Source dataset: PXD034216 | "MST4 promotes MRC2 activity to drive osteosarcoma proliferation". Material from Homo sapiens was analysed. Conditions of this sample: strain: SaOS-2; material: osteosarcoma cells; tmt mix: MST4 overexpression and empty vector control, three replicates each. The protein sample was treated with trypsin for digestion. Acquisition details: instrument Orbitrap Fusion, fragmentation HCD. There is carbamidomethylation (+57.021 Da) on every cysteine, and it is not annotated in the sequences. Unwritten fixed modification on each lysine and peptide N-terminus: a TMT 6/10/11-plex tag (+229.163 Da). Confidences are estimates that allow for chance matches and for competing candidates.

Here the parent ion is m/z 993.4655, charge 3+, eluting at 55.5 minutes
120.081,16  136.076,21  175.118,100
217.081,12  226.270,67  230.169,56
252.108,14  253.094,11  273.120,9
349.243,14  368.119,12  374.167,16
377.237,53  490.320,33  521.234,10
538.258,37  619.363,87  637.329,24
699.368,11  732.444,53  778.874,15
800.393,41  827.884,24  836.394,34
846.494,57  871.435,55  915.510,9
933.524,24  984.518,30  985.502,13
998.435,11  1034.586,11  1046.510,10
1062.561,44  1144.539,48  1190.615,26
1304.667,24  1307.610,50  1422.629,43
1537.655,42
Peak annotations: 175.118 y(1); 538.258 y(4); 637.329 y(5); 800.393 y(6); 871.435 y(7); 984.518 y(8); 1144.539 y(9); 1307.610 y(10); 1422.629 y(11); 1537.655 y(12); 377.237 b(1); 490.320 b(2); 619.363 b(3); 732.444 b(4); 846.494 b(5); 933.524 b(6); 1062.561 b(7); 1190.615 b(8); 1304.667 b(9); 778.874 b(11)(2+); 836.394 b(12)(2+); 273.120 y(2)-NH3; 374.167 y(3)-NH3; 521.234 y(4)-NH3; 915.510 b(6)-H2O; 827.884 b(12)-NH3(2+); 349.243 a(1); 217.081 int(SE); 252.108 int(NH); 253.094 int(HD); 368.119 int(HDD); 120.081 F immonium; 136.076 Y immonium; 230.169 whole tag
Proposed sequence: FLELNSEQNHDDYCLAYVFTDR, firm
Formula: C129[13C]4H193N32[15N]O43S; Intensity explained: 90%; Cleavages seen: 19 of 21; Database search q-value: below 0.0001; Order not shown by the fragments: F19-D21